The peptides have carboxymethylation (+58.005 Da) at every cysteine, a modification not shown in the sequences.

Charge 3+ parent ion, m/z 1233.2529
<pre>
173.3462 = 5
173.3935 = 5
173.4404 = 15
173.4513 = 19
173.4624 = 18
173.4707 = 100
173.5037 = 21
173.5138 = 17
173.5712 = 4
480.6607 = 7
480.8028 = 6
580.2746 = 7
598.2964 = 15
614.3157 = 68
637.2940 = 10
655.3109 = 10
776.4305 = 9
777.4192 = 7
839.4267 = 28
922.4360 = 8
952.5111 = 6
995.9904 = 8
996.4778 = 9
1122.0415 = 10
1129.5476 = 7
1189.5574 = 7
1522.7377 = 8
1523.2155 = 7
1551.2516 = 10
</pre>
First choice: TGDAGPVGPP[Oxidation]GP[Oxidation]PGPPGP[Oxidation]PGPPSGGFDFSFLPQP[Oxidation]PQEK
Confidence: doubtful
Alternatives: TGDAGPVGP[Oxidation]PGPP[Oxidation]GPPGP[Oxidation]PGPPSGGFDFSFLPQP[Oxidation]PQEK [doubtful]; TGDAGPVGP[Oxidation]PGP[Oxidation]PGPPGPP[Oxidation]GPPSGGFDFSFLPQP[Oxidation]PQEK [doubtful]
Measured neutral mass: 3696.737 Da
Annotated peaks (top candidate):
<pre>
173.3462 = 5 [unassigned]
173.3935 = 5 [unassigned]
173.4404 = 15 [unassigned]
173.4513 = 19 [unassigned]
173.4624 = 18 [unassigned]
173.4707 = 100 [unassigned]
173.5037 = 21 [unassigned]
173.5138 = 17 [unassigned]
173.5712 = 4 [unassigned]
480.6607 = 7 [unassigned]
480.8028 = 6 [unassigned]
580.2746 = 7 [b7-H2O]
598.2964 = 15 [b7]
614.3157 = 68 [y5]
637.2940 = 10 [b8-H2O]
655.3109 = 10 [b8]
776.4305 = 9 [unassigned]
777.4192 = 7 [unassigned]
839.4267 = 28 [y7]
922.4360 = 8 [b11]
952.5111 = 6 [y8]
995.9904 = 8 [y18^2+]
996.4778 = 9 [unassigned]
1122.0415 = 10 [unassigned]
1129.5476 = 7 [y21^2+]
1189.5574 = 7 [b14]
1522.7377 = 8 [unassigned]
1523.2155 = 7 [unassigned]
1551.2516 = 10 [unassigned]
</pre>

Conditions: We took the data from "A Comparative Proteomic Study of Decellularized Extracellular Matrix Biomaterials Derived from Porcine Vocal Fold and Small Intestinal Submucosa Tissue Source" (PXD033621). The specimen is from Sus scrofa. The sample: material: vocal fold; treatment: native (not decellularized). Enzyme used for proteolysis: trypsin. Measurements were performed with Orbitrap Fusion as the instrument.